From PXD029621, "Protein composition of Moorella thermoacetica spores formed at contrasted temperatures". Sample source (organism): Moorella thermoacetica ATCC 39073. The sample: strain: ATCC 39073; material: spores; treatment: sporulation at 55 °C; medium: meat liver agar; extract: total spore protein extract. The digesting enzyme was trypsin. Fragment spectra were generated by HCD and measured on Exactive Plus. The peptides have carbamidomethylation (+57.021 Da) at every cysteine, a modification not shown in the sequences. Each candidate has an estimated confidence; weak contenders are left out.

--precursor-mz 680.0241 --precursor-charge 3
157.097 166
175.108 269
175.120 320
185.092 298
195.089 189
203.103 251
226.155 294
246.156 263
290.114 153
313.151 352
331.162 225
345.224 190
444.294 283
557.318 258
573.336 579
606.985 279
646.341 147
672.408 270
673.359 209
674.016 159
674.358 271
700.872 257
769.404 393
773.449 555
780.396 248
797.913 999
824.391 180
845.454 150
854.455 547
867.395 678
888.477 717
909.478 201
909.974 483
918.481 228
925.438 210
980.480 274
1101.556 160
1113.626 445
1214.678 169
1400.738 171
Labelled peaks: 175.108 (a2), 175.120 (y1), 185.092 (b2-H2O), 195.089 (GH internal), 203.103 (b2), 226.155 (PK internal), 313.151 (b3-H2O), 331.162 (b3), 345.224 (y3), 444.294 (y4), 557.318 (y10 2+), 573.336 (y5), 646.341 (y18 3+), 672.408 (y6), 674.016 (precursor-H2O 3+), 700.872 (y13 2+), 769.404 (y14 2+), 773.449 (y7), 797.913 (y15 2+), 824.391 (b8), 845.454 (y16-H2O 2+), 854.455 (y16 2+), 888.477 (y8), 909.478 (y17-H2O 2+), 909.974 (y17-NH3 2+), 918.481 (y17 2+), 925.438 (b9), 1113.626 (y10), 1214.678 (y11), 1400.738 (y13)
Shortlist:
1. TTQIGHGETPKDTVEVLGR, 0.99
Calculated mass: 2037.0491 Da
Precursor error: +0.7 ppm
Explained intensity: 78%
Bond coverage: 15 of 18
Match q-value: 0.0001
Observed mass: 2037.050 Da
Order taken from the database: G7-E8, P10-K11, L17-G18